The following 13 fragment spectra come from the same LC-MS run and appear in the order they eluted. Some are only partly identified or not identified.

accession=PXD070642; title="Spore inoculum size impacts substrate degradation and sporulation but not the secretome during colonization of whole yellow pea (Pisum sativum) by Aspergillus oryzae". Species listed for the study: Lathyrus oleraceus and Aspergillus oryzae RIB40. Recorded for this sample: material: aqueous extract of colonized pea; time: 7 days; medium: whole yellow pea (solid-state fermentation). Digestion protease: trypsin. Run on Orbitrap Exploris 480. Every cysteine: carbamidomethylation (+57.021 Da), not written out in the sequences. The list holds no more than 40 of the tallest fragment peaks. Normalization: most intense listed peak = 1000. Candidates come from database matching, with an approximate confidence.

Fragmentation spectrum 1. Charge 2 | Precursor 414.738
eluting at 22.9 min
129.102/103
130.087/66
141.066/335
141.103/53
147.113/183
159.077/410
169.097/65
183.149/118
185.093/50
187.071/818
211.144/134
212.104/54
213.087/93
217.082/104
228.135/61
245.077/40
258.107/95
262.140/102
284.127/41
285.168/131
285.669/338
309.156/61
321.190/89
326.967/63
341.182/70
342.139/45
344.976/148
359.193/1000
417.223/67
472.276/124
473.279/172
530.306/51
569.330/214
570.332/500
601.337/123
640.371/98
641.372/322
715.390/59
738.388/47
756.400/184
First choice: LNALQGGR, probability 0.90
Measured neutral mass: 827.461 Da
Ion assignments: b2 228.135 | y4 417.223 | y5 530.306 | y6 601.337 | y7 715.390

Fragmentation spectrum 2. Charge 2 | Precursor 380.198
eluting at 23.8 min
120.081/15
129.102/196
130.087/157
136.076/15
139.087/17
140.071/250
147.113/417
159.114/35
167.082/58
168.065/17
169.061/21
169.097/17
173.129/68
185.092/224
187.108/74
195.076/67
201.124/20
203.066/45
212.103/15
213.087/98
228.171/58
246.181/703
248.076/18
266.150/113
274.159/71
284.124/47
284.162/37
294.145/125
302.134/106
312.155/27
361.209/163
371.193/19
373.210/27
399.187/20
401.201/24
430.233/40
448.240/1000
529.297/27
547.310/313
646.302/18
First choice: (-17.03)-QTVSDVK, probability 0.99
Measured neutral mass: 758.381 Da
Ion assignments: y1-18 129.102 | y1-17 130.087 | y1 147.113 | internal VS-28 159.114 | internal VS-18 169.097 | internal TV-28 173.129 | a2 185.092 | internal VS 187.108 | b2-18 195.076 | internal TV 201.124 | internal SD 203.066 | b2 213.087 | y2-18 228.171 | y2 246.181 | y5(2+) 274.159 | internal VSD-18 284.124 | a3 284.162 | b3-18 294.145 | internal VSD 302.134 | b3 312.155 | y3 361.209 | p-18(2+) 371.193 | b4 399.187 | internal VSDV 401.201 | y4-18 430.233 | y4 448.240 | y5-18 529.297 | y5 547.310

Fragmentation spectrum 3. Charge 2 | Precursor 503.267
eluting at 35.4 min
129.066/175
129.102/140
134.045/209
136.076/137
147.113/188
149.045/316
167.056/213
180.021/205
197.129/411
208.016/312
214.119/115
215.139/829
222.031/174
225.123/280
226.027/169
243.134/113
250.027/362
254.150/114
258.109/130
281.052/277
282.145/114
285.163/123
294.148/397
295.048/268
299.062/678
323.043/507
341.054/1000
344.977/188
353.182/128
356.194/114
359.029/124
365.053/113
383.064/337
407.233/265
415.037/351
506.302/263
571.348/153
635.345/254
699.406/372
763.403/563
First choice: ELGAEVIM(+15.99)K, probability 0.99
Measured neutral mass: 1004.519 Da
Ion assignments: y1-18 129.102 | y1 147.113 | a2 215.139 | b2-18 225.123 | b2 243.134 | internal GAE 258.109 | b3-18 282.145 | y2 294.148 | b4-18 353.182 | y3 407.233 | y4 506.302 | y5-64 571.348 | y5 635.345 | y7-64 699.406 | y7 763.403

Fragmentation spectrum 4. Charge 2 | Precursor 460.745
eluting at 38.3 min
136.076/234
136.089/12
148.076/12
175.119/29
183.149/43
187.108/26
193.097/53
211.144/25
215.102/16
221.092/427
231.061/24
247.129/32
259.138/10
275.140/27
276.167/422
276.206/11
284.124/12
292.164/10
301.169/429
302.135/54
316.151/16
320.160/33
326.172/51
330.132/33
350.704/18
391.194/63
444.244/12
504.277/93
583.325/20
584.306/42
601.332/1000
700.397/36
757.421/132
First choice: YGVPLDTR, probability 0.99
Measured neutral mass: 919.475 Da
Ion assignments: Y immonium 136.076 | y1 175.119 | internal PL-28 183.149 | a2 193.097 | internal PL 211.144 | b2 221.092 | y2-17 259.138 | y2 276.167 | a3 292.164 | y5(2+) 301.169 | b3 320.160 | internal PLD 326.172 | y6(2+) 350.704 | y3 391.194 | y4 504.277 | y5-18 583.325 | y5-17 584.306 | y5 601.332 | y6 700.397 | y7 757.421

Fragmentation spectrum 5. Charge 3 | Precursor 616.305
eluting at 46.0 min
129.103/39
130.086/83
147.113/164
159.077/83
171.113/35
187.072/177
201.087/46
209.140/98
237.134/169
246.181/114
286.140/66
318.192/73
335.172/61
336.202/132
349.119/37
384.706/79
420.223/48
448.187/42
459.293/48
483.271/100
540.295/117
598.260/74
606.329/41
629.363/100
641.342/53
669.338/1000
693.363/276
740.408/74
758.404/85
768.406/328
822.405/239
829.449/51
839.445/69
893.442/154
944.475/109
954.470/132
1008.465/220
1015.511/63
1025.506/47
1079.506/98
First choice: HVVFGEVADAESM(+15.99)NVVK, probability 0.99
Measured neutral mass: 1845.893 Da
Ion assignments: y1-18 129.103 | y1-17 130.086 | y1 147.113 | internal GE-28 159.077 | internal VA 171.113 | internal GE 187.072 | internal AE 201.087 | a2 209.140 | b2 237.134 | y2 246.181 | internal GEV 286.140 | b3-18 318.192 | b6(2+) 335.172 | b3 336.202 | internal SM(+15.99)N 349.119 | b7(2+) 384.706 | b8(2+) 420.223 | internal SM(+15.99)NV 448.187 | y4 459.293 | b4 483.271 | b5 540.295 | y5 606.329 | y6-64 629.363 | a6 641.342 | b6 669.338 | y6 693.363 | a7 740.408 | y7-64 758.404 | b7 768.406 | y7 822.405 | y8-64 829.449 | b8 839.445 | y8 893.442 | y9-64 944.475 | b9 954.470 | y9 1008.465 | y10-64 1015.511 | b10 1025.506 | y10 1079.506

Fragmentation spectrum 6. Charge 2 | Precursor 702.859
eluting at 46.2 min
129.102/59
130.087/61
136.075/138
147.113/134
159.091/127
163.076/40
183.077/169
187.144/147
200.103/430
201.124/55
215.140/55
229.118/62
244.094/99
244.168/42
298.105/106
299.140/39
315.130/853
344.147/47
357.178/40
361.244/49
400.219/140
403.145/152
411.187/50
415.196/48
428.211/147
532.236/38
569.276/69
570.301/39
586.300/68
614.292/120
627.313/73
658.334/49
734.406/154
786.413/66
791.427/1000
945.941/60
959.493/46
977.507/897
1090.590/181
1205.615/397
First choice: AQDLWGGSTQTIK, probability 0.99
Measured neutral mass: 1403.703 Da
Ion assignments: y1-18 129.102 | y1-17 130.087 | y1 147.113 | W immonium 159.091 | b2-17 183.077 | internal TI-28 187.144 | b2 200.103 | internal DL-28 201.124 | internal TI 215.140 | internal DL 229.118 | internal QD 244.094 | b3-17 298.105 | b3 315.130 | internal QDL 357.178 | y3 361.244 | a4 400.219 | b4-17 411.187 | internal DLW 415.196 | b4 428.211 | a5 586.300 | b5 614.292 | y12-18(2+) 658.334 | y7 734.406 | y8 791.427 | y9-18 959.493 | y9 977.507 | y10 1090.590 | y11 1205.615

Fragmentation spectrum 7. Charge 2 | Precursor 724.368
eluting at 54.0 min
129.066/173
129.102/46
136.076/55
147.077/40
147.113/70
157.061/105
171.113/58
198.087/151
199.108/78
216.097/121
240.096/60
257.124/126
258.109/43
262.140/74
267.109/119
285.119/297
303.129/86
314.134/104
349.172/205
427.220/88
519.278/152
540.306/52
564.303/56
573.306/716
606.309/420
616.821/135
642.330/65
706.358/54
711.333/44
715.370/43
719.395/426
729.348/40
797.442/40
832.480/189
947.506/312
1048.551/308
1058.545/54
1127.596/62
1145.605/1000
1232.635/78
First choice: AGSSPTDIISGISDK, probability 0.99
Measured neutral mass: 1446.721 Da
Ion assignments: b2 129.066 | y1-18 129.102 | y1 147.113 | internal GI 171.113 | b3-18 198.087 | internal PT 199.108 | b3 216.097 | y2 262.140 | b4-18 285.119 | b4 303.129 | internal PTD 314.134 | y3 349.172 | internal PTDI 427.220 | y5 519.278 | internal PTDII 540.306 | y11-18(2+) 564.303 | y11(2+) 573.306 | y6 606.309 | y12(2+) 616.821 | b8-18 711.333 | y7 719.395 | b8 729.348 | y8 832.480 | y9 947.506 | y10 1048.551 | y11-18 1127.596 | y11 1145.605 | y12 1232.635

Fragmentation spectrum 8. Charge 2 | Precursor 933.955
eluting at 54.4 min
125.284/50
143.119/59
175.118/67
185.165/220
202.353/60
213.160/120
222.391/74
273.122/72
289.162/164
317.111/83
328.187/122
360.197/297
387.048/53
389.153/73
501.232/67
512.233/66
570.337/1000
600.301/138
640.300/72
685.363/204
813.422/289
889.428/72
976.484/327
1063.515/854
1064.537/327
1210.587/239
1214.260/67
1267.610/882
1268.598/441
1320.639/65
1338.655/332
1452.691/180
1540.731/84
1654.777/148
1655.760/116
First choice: VLDSNAGFSYQDPIAGGR, probability 0.99
Measured neutral mass: 1865.895 Da
Ion assignments: y1 175.118 | a2 185.165 | b2 213.160 | internal SNA 273.122 | y3 289.162 | internal DSN 317.111 | b3 328.187 | y4 360.197 | b5-17 512.233 | y6 570.337 | b6 600.301 | b7-17 640.300 | y7 685.363 | y8 813.422 | y9 976.484 | y10 1063.515 | y11 1210.587 | y12 1267.610 | y13-18 1320.639 | y13 1338.655 | y14 1452.691

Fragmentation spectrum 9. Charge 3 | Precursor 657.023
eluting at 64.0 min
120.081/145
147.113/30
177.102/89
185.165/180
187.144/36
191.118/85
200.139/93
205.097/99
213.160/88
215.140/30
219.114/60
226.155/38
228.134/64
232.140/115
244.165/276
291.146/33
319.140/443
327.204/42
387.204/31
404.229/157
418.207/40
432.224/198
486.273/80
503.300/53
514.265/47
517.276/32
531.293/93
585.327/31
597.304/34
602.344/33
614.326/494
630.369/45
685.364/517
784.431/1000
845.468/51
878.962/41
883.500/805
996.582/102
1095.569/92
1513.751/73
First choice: VITLFNQLHQYGPVDPK, probability 0.60; alternatively other, probability 0.40
Measured neutral mass: 1968.047 Da
Ion assignments: F immonium 120.081 | y1 147.113 | a2 185.165 | b2 213.160 | y2-18 226.155 | y2 244.165 | y15(2+) 878.962
Further peaks fit a co-eluting peptide: GFNIVVAPGLDGR [z=2] - b2 205.097 | y2 232.140 | b3 319.140 | b4 432.224 | y5 517.276 | b5 531.293 | y6 614.326 | y7 685.364 | y8 784.431 | y9 883.500 | y10 996.582

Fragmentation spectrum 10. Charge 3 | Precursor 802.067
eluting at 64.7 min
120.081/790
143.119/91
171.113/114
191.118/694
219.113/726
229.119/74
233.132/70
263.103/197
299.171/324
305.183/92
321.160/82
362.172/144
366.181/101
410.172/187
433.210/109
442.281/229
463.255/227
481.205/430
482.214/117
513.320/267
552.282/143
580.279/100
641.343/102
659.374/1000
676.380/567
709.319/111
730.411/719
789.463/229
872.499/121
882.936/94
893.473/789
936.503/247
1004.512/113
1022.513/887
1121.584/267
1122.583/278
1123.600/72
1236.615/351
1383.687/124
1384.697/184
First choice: GIQINDPSINDDSVM(+15.99)IYAPAVR, probability 0.90
Measured neutral mass: 2403.179 Da
Ion assignments: a2 143.119 | b2 171.113 | b3 299.171 | y4 442.281 | y5 513.320 | y6 676.380 | y7 789.463 | y8-64 872.499 | y8 936.503 | y10 1122.583
Further peaks fit a co-eluting peptide: AFFDVEYAPVGTSAK [z=2] - b2 219.113 | y3 305.183 | b3 366.181 | y5 463.255 | b5 580.279 | y7 659.374 | b6 709.319 | y8 730.411 | y9 893.473 | y10 1022.513 | y11 1121.584 | y12 1236.615 | y13 1383.687

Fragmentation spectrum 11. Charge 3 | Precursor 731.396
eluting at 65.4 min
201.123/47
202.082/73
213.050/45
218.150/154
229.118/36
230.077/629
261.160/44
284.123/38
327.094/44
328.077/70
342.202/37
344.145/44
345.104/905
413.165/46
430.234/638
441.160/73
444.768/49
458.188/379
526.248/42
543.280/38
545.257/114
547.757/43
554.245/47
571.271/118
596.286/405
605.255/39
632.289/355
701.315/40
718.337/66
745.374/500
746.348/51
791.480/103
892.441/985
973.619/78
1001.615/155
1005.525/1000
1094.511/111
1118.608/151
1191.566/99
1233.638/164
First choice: LDRPPVIPLPPSDSDVTAFR, probability 0.90
Measured neutral mass: 2191.166 Da
Ion assignments: a2 201.123 | b2 229.118 | b8(2+) 444.768 | y10(2+) 547.757 | y11(2+) 596.286 | b7 791.480 | a9 973.619 | b9 1001.615 | y10 1094.511 | y11 1191.566
Further peaks fit a co-eluting peptide: NDDILFLSDPDAK [z=2] - y2 218.150 | b2 230.077 | b3 345.104 | b4 458.188 | y5 545.257 | b5 571.271 | y6 632.289 | b6 718.337 | y7 745.374 | y8 892.441 | y9 1005.525 | y10 1118.608 | y11 1233.638

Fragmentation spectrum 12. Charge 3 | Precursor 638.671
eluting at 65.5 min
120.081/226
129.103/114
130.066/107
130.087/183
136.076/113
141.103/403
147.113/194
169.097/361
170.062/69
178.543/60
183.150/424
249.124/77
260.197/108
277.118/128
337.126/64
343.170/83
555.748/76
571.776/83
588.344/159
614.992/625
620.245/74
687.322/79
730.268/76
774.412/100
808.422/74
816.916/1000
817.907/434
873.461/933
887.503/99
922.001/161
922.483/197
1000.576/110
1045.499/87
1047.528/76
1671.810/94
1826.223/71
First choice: APIGERPSFEEIEQALK, probability 0.90
Measured neutral mass: 1912.991 Da
Ion assignments: F immonium 120.081 | y1-18 129.103 | y1-17 130.087 | a2 141.103 | y1 147.113 | b2 169.097 | internal FE-28 249.124 | y2 260.197 | internal FE 277.118 | y5 588.344 | y16(3+) 614.992 | b8 808.422 | y14(2+) 816.916 | y15(2+) 873.461 | y16(2+) 922.001

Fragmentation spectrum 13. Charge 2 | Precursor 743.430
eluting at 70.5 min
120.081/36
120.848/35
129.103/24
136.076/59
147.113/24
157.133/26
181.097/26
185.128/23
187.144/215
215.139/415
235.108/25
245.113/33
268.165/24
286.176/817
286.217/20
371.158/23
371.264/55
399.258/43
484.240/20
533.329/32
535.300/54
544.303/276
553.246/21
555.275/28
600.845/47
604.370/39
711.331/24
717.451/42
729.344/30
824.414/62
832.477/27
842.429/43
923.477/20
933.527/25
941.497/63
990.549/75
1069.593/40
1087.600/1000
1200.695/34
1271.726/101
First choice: LTALEKAELALADK, probability 0.90
Measured neutral mass: 1484.845 Da
Ion assignments: y1-18 129.103 | y1 147.113 | internal AL-28 157.133 | internal AL 185.128 | a2 187.144 | b2 215.139 | y2-17 245.113 | b3-18 268.165 | b3 286.176 | a4 371.264 | b4 399.258 | y10-18(2+) 535.300 | y10(2+) 544.303 | y11(2+) 600.845 | y10-18 1069.593 | y10 1087.600 | y11 1200.695 | y12 1271.726